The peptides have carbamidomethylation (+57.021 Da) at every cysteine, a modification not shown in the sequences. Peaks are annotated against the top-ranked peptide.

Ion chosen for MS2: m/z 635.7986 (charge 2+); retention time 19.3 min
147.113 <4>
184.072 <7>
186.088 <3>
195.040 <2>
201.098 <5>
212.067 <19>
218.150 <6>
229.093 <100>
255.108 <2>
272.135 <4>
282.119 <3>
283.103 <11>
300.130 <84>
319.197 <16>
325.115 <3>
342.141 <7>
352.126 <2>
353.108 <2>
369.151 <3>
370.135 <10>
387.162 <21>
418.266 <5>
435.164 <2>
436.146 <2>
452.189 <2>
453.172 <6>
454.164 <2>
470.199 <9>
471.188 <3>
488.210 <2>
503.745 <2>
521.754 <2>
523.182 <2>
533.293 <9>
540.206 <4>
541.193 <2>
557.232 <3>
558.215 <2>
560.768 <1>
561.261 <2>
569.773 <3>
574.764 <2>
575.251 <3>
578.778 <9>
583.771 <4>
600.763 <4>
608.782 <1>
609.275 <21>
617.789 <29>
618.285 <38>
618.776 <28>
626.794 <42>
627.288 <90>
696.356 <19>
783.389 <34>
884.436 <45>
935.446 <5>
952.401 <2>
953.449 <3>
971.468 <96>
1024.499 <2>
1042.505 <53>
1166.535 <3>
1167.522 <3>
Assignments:
mz,ion
147.113,y1+
186.088,int. NA
201.098,a2+
212.067,b2-NH3+
218.150,y2+
229.093,b2+
272.135,a3+
282.119,b3-H2O+
283.103,b3-NH3+
300.130,b3+
319.197,y3+
369.151,b4-H2O+
370.135,b4-NH3+
387.162,b4+
418.266,y4+
470.199,b5-H2O+
471.188,b5-NH3+
488.210,b5+
521.754,y10++
533.293,y5+
557.232,b6-H2O+
558.215,b6-NH3+
569.773,y11-H2O++
578.778,y11++
626.794,precursor-H2O++
627.288,precursor-NH3++
696.356,y6+
783.389,y7+
884.436,y8+
952.401,b9+
953.449,y9-H2O+
971.468,y9+
1024.499,y10-H2O+
1042.505,y10+
Possible peptides:
1) NNASTSYDVTAK (confidence 99%)
Modified residues: none; Mass error: -0.8 ppm; Bond coverage: 11 of 11; Measured neutral mass: 1269.583 Da; Order taken from the database: none

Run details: Recorded for this sample: run type: standard. Spectra were acquired by HCD fragmentation. Sample: chemically synthesised peptides.